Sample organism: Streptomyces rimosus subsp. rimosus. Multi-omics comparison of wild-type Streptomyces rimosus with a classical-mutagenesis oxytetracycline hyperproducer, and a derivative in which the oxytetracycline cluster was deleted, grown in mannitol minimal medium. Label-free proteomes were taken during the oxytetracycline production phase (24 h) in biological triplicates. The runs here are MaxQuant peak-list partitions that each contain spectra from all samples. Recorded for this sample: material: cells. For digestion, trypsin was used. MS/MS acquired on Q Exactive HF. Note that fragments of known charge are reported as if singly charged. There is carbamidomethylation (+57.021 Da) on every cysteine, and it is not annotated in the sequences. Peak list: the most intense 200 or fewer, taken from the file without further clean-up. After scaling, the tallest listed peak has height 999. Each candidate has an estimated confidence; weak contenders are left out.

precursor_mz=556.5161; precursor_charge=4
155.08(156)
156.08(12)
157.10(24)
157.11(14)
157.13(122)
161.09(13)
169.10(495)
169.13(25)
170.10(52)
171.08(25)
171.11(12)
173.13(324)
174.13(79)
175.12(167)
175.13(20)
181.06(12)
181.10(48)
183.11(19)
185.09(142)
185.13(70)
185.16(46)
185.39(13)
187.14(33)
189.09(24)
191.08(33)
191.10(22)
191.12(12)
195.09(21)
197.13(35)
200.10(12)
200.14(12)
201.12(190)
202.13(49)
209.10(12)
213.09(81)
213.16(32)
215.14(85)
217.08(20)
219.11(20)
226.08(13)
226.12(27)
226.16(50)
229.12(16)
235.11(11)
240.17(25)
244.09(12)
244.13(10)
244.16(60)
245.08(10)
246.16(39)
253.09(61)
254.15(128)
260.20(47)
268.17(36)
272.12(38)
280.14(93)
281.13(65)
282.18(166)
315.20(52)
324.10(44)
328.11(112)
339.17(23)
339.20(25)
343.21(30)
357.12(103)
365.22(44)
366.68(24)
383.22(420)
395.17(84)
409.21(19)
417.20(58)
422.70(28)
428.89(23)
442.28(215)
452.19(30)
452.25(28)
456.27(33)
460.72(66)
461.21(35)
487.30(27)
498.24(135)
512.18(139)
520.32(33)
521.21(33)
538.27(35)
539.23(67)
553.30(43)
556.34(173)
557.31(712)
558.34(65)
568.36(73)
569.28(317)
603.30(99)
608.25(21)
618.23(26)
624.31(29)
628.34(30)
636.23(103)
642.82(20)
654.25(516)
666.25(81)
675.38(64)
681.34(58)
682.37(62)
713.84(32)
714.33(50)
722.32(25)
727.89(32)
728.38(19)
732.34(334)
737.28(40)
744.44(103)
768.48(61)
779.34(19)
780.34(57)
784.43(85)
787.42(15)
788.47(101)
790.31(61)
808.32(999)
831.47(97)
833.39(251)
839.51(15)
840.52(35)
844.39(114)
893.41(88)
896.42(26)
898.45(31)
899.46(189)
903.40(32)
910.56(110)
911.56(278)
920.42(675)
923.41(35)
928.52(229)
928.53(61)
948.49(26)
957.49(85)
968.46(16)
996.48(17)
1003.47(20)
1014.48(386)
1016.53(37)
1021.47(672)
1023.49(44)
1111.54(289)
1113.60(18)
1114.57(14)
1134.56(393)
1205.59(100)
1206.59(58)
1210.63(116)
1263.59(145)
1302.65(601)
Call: AAHDGSDPGLPALTSTYADHAR (confidence 0.99)
Mods: none
Calculated mass: 2222.0352 Da
Precursor mass error: +0.0 ppm
Matched intensity: 54%
Backbone bonds with an ion: 18 of 21
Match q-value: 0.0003
Protein match: Linear gramicidin synthase subunit B (lgrB1, A0ABY3YSQ8)
Taxon: Streptomyces rimosus
Matched peaks: 175.12 y(1) +R, 246.16 y(2) +A, 383.22 y(3) +H, 498.24 y(4) +D, 569.28 y(5) +A, 732.34 y(6) +Y, 366.68 y(6) 2+, 833.39 y(7) +T, 417.20 y(7) 2+, 920.42 y(8) +S, 460.72 y(8) 2+, 1021.47 y(9) +T, 1134.56 y(10) +L, 1205.59 y(11) +A, 603.30 y(11) 2+, 1302.65 y(12) +P, 280.14 b(3) +AAH, 395.17 b(4) +D, 452.19 b(5) +G, 539.23 b(6) +S, 654.25 b(7) +D, 808.32 b(9) +PG, 461.21 b(10) 2+ +L, 157.11 y(1)-H2O, 714.33 y(6)-H2O, 1003.47 y(9)-H2O, 642.82 y(12)-H2O 2+, 521.21 b(6)-H2O, 636.23 b(7)-H2O, 790.31 b(9)-H2O, 903.40 b(10)-H2O, 155.08 int PG, 157.13 int AL-CO, 161.09 int TS-CO, 169.10 int PA, 171.08 int TS-H2O, 171.11 int GL, 185.09 int DP-CO, 185.13 int AL, 187.14 int LT-CO, 189.09 int TS, 197.13 int LT-H2O, 209.10 int AH, 213.09 int DP, 215.14 int LT, 235.11 int YA, 253.09 int HD, 268.17 int PGL, 282.18 int LPA, 339.20 int GLPA, 365.22 int PGLP, 170.10 int PA 13C, 1206.59 y(11) 13C